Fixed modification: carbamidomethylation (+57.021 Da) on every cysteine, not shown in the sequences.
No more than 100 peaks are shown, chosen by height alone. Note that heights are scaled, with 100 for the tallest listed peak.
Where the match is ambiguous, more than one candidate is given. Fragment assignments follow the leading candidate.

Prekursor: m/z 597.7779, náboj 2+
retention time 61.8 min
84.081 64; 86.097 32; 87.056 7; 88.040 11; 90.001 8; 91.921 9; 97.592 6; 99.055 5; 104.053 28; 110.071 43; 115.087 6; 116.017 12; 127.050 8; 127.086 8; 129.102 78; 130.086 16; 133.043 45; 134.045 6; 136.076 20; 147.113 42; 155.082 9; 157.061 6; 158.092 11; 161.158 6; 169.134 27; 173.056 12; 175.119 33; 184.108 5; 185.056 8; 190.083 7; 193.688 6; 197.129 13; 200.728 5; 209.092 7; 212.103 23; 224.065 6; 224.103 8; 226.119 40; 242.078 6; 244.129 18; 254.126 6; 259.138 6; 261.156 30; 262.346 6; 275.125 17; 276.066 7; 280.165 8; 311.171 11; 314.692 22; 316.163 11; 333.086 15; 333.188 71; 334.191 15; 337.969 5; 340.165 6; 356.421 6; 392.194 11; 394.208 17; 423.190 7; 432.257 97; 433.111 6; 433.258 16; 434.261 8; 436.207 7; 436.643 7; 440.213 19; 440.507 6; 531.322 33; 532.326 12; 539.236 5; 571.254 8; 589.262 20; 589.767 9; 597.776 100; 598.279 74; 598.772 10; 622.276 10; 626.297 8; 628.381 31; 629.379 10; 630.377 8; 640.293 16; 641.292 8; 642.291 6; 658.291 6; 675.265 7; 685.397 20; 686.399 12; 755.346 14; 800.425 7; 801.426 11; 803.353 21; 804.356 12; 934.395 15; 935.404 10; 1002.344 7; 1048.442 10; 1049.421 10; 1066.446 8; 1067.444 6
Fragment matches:
ion	m/z
imm. K-NH3	84.081
imm. N	87.056
imm. D	88.040
imm. M	104.053
y1-H2O	129.102
y1-NH3	130.086
imm. Y	136.076
y1	147.113
b2-NH3	209.092
b2	226.119
y2-NH3	244.129
y2	261.156
y3	392.194
b4-NH3	423.190
b4	440.213
p-NH3 2+	589.262
p-NH3 2+ M+1	589.767
p 2+	597.776
p 2+ M+1	598.279
b6-H2O	622.276
y5	626.297
b6	640.293
b6 M+1	641.292
b6 M+2	642.291
y6	755.346
b7	803.353
b7 M+1	804.356
b8	934.395
b8 M+1	935.404
b9	1048.442
y9-NH3	1049.421
y9	1066.446
y9 M+1	1067.444
Top hit: KD(-h2o)VDEAYMNK
Chance of being right: 85%
Monoisotopic mass: 1193.5387 Da; Error: +2.2 ppm; Protein: Keratin, type II cytoskeletal 8 (KRT8, P05787); Measured neutral mass: 1193.541 Da; Residues the ladder does not order: V3-D4

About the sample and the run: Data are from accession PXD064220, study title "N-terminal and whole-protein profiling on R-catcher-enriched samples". Species sampled: Homo sapiens. Experimental condition: material: cell line lysate, R-catcher-enriched proteins; treatment: R-catcher pull-down (N-terminal arginylation binder); extract: whole-protein tryptic digest, high-pH RPLC fractionated; fraction: high-pH fraction 04. The proteins were cleaved with trypsin. The fragmentation method was HCD, and the measurements were made on Q Exactive.